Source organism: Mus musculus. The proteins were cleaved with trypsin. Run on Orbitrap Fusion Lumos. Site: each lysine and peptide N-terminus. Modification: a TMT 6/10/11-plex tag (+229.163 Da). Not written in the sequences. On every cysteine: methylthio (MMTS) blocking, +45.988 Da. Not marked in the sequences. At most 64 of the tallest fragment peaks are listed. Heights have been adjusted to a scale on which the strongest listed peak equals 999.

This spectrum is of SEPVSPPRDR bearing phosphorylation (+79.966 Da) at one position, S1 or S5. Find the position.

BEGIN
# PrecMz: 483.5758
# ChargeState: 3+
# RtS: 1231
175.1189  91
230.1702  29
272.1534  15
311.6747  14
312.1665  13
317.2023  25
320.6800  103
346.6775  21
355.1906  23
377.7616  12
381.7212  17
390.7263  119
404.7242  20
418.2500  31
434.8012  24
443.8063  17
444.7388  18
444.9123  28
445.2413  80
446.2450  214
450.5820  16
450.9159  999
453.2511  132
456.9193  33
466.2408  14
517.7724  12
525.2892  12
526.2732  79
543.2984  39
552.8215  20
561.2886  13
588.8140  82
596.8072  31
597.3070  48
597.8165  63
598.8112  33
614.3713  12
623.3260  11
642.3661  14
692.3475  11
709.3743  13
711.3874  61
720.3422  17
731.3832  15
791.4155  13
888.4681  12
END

S5 fits b1 at 317.2023 and b4 at 642.3661; the alternative, S1, fails to. Answer: S5 (SEPVS[+79.9663]PPRDR).

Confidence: 99%
Peaks accounted for: 175.1189 [y1], 230.1702 [cleaved tag], 272.1534 [y4^2], 311.6747 [y5-H2O^2], 312.1665 [y5-NH3^2], 317.2023 [b1], 320.6800 [y5^2], 355.1906 [y6-H3PO4^2], 404.7242 [y7-H3PO4^2], 418.2500 [a2], 446.2450 [b2], 450.9159 [p-H3PO4^3], 453.2511 [y8-H3PO4^2], 466.2408 [internal PPRD], 517.7724 [y9-H3PO4^2], 525.2892 [b3-H2O], 526.2732 [y4-NH3], 543.2984 [b3], 588.8140 [b9-H3PO4^2], 614.3713 [a4], 623.3260 [y5-NH3], 642.3661 [b4], 709.3743 [y6-H3PO4], 711.3874 [b5-H3PO4]